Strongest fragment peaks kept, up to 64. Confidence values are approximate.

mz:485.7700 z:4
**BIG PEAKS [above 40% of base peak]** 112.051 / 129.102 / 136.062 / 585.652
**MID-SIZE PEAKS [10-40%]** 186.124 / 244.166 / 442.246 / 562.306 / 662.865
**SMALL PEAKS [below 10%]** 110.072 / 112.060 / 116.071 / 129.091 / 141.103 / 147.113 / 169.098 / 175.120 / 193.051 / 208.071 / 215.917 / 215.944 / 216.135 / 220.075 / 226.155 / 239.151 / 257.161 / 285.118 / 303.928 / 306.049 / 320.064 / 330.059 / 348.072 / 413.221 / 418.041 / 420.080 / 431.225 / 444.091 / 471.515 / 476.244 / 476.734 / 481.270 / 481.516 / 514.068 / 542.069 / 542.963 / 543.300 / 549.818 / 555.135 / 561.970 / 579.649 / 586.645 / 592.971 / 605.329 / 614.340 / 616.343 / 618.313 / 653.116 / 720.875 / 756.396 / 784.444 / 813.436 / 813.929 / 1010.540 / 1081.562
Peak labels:
147.113: y1 +K
244.166: y2 +P
549.818: y11 2+
614.340: y12 2+ +E
662.865: y13 2+ +P
442.246: y13 3+
542.963: y16 3+ +SSK
561.970: y17 3+ +G
585.652: y18 3+ +A
471.515: y19 4+ +K
186.124: b2 +GK
257.161: b3 +A
616.343: b7
813.436: b17 2+
129.102: y1-H2O
226.155: y2-H2O
605.329: y12-H2O 2+
169.098: b2-NH3
239.151: b3-H2O
481.270: precursor-H2O 4+
481.516: precursor-NH3 4+
543.300: y16 3+ isotope
562.306: y17 3+ isotope
Peptide matches:
1. GKAGSSKPEASRPLTTGAPK, 99%
Modifications: none; Error: +1.1 ppm; Explained intensity: 48%; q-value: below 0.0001; Species: Mus musculus; Order not fixed by the main ion series: S5-K7, A10-G17

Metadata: The sample material stems from Mus musculus. The protease used was trypsin. Mass spectrometer: Q Exactive HF-X. Fragmentation method: HCD.